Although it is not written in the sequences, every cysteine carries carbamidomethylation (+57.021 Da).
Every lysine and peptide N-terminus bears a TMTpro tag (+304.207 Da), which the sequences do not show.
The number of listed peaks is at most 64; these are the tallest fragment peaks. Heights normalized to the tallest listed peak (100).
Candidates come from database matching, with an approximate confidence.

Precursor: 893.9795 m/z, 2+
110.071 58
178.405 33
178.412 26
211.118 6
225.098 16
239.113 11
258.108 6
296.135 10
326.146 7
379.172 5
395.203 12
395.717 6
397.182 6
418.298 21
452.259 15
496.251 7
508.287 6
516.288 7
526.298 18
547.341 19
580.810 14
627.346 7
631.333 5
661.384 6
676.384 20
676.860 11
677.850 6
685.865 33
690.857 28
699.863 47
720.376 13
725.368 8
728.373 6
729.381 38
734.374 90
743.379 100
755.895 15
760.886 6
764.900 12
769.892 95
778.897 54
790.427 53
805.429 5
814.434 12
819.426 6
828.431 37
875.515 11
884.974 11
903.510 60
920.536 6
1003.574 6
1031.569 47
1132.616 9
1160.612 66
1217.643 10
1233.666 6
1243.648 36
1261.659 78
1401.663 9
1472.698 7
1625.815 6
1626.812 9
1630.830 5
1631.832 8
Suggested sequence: LEENLQETHSAVL
Confidence in the match: 0.99
Close rivals: n/a
PTMs: only the fixed ones; Molecular formula: C71[13C]7H128N18[15N]2O27; Calculated mass: 1785.9433 Da; Mass error: +0.6 ppm; Bonds covered: 12 of 12; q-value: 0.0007; Protein's organism: Homo sapiens; Observed mass: 1785.944 Da
Identified fragments: 743.379 b10++, 769.892 b11-H2O++, 734.374 b10-H2O++, 1261.659 b8, 1160.612 b7, 903.510 b5, 110.071 H immonium, 778.897 b11++, 790.427 b4, 699.863 b9++, 1031.569 b6, 828.431 b12++, 1243.648 b8-H2O, 690.857 b9-H2O++, 418.298 b1, 676.384 b3, 547.341 b2, 526.298 y5, 225.098 internal-HS, 395.203 internal-HSAV, 239.113 internal-TH, 884.974 parent-H2O++, 875.515 a5, 296.135 internal-HSA, 1132.616 a7, 326.146 internal-THS, 627.346 y6, 1233.666 a8, 211.118 internal-TH-CO, 258.108 internal-QE, 397.182 internal-THSA, 1003.574 a6, 508.287 y5-H2O, 819.426 b12-H2O++

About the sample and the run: This sample is of Homo sapiens origin. Recorded for this sample: strain: HCT116; material: cell lysate; extract: soluble fraction after 48-58 °C heat gradient; multiplexed treatments: water control, O-acetyl-ADP-ribose, ADP-ribose, nicotinamide, NAD, AMP (1 mM each). Digestion protease: trypsin. The instrument in this experiment was Orbitrap Fusion Lumos; ions were fragmented by HCD.